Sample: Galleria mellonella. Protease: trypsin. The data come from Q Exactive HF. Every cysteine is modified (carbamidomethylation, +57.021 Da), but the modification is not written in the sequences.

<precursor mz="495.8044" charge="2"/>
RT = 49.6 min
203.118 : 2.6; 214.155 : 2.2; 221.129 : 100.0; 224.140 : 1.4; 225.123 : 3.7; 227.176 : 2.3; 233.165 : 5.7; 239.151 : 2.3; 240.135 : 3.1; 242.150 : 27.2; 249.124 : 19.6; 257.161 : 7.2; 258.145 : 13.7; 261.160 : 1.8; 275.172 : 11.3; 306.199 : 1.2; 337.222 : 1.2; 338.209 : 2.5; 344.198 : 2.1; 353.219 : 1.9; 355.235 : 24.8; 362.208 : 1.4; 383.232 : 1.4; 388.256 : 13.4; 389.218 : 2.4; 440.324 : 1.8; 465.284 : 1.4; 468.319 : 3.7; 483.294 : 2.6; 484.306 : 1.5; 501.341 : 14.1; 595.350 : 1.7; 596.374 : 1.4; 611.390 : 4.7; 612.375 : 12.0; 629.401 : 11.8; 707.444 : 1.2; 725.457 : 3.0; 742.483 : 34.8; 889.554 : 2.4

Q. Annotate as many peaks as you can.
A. 214.155 = int LQ-CO, 221.129 = a2, 227.176 = int LL, 233.165 = int FL-CO, 242.150 = int LQ, 249.124 = b2, 257.161 = y2-H2O, 258.145 = y2-NH3, 261.160 = int FL, 275.172 = y2, 344.198 = b3-H2O, 355.235 = int LQL, 362.208 = b3, 388.256 = y3, 389.218 = int FLQ, 468.319 = int LQLL, 483.294 = int QLLQ, 501.341 = y4, 612.375 = y5-NH3, 629.401 = y5, 725.457 = y6-NH3, 742.483 = y6, 889.554 = y7

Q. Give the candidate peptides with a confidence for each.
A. TFLQLLQK, probability 99%

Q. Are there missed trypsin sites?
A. No, none.

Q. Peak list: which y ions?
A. y2, y3, y4, y5, y6 and y7.